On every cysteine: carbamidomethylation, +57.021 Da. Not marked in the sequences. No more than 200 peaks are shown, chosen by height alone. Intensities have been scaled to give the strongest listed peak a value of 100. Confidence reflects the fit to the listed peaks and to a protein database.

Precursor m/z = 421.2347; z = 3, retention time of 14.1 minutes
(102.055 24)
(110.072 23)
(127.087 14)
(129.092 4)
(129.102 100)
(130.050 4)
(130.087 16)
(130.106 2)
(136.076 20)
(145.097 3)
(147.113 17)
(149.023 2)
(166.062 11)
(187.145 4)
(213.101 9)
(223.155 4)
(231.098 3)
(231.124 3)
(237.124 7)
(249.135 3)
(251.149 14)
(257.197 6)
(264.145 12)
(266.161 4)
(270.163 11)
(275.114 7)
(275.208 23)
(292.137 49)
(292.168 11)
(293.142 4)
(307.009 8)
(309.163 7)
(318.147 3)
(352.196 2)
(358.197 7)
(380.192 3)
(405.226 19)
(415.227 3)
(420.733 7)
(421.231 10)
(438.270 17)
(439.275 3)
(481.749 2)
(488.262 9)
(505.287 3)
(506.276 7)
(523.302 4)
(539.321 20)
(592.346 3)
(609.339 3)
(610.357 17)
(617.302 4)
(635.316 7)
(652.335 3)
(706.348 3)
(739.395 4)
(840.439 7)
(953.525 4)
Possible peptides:
* K[+43.0058]HLTEATYKK: about even, 55%
* [+43.0058]-KHLTEATYKK: less likely, 30%
The peaks do not settle the modification site.
Organism: Dreissena polymorpha; Observed mass: 1260.682 Da
Explained peaks (best match): 147.113 y1 | 275.208 y2 | 438.270 y3 | 539.321 y4 | 270.163 y4 2+ | 610.357 y5 | 739.395 y6 | 840.439 y7 | 953.525 y8 | 309.163 b2 | 523.302 b4 | 652.335 b5 | 129.102 y1-H2O | 130.087 y1-NH3 | 257.197 y2-H2O | 592.346 y5-H2O | 292.137 b2-NH3 | 405.226 b3-NH3 | 505.287 b4-H2O | 506.276 b4-NH3 | 635.316 b5-NH3 | 706.348 b6-NH3 | 415.227 prec-H2O 3+ | 421.231 prec 3+ | 223.155 HL-CO internal | 231.098 TE internal | 251.149 HL internal | 352.196 HLT internal | 102.055 E immonium | 110.072 H immonium | 136.076 Y immonium | 130.106 y1-H2O isotope | 293.142 b2-NH3 isotope | 439.275 y3 isotope

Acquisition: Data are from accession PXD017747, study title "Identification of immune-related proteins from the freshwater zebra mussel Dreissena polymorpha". Sample origin: Dreissena polymorpha. For digestion, trypsin was used. The spectra were recorded on Q Exactive HF.